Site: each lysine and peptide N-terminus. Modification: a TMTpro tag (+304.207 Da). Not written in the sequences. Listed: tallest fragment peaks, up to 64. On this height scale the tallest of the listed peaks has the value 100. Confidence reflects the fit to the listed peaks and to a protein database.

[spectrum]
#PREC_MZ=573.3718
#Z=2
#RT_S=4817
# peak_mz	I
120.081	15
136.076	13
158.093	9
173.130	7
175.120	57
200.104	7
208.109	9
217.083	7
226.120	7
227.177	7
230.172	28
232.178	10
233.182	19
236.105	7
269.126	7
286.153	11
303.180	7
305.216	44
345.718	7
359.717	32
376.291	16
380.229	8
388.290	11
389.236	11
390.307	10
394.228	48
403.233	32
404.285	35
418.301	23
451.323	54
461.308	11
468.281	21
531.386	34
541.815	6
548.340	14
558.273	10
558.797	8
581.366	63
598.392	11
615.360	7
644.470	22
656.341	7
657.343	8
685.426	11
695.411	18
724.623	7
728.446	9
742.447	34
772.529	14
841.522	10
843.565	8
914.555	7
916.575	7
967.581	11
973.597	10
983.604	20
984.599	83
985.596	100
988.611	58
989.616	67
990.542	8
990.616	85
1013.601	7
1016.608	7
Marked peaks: 175.120 is y1 +R | 303.180 is y2 +Q | 615.360 is y5 +IQA | 728.446 is y6 +L | 418.301 is b1 +I | 531.386 is b2 +L | 644.470 is b3 +I | 772.529 is b4 +Q | 843.565 is b5 +A | 158.093 is y1-17 | 286.153 is y2-17 | 390.307 is a1 | 305.216 is cleaved tag
Call: ILIQAQR
Posterior probability: 30%
Next best: ILLQAQR 30%; LLIQAQR 30%

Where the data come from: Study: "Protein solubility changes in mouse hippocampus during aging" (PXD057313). Organism of origin: Mus musculus. The sample: run type: fraction series; material: hippocampus; fraction: 15. Digestion enzyme: trypsin. Measured on Orbitrap Exploris 480 (HCD).